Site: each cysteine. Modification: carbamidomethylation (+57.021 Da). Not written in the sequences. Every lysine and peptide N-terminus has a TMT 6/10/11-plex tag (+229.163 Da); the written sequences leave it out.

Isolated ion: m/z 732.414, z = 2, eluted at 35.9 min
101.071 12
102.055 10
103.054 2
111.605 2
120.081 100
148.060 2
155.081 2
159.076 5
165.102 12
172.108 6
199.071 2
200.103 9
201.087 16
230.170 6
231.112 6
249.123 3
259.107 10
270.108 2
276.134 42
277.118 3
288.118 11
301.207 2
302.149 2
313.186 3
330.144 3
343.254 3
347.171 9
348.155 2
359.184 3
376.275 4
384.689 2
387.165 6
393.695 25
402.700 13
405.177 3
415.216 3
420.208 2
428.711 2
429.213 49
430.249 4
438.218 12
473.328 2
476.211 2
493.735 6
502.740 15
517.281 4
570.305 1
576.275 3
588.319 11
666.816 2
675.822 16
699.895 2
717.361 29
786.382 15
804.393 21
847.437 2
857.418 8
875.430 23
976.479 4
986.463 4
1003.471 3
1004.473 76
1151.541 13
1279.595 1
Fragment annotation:
376.275  y1
343.254  b1
101.071  Q immonium
102.055  E immonium
230.170  tag ion
Plausible peptides: {"ILQMEEDK": 0.90}
Mods: only the fixed ones | Molecular formula: C58[13C]8H112N12[15N]2O20S | Calculated mass: 1462.8107 Da | Cleavages seen: 2 of 7 | From protein: Peptide chain release factor 1 (prfA, A0ABX6NIM8) | Residues: 275-282 | Residues the ladder does not order: L2-D7

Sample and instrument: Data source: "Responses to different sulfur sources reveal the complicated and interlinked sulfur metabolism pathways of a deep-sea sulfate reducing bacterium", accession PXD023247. Sample origin: Oceanidesulfovibrio marinus. Experimental condition: run type: fraction series; strain: CS1; material: cells. Proteolytic enzyme: trypsin. Peptides were fragmented with HCD and the spectra were recorded on Q Exactive Plus.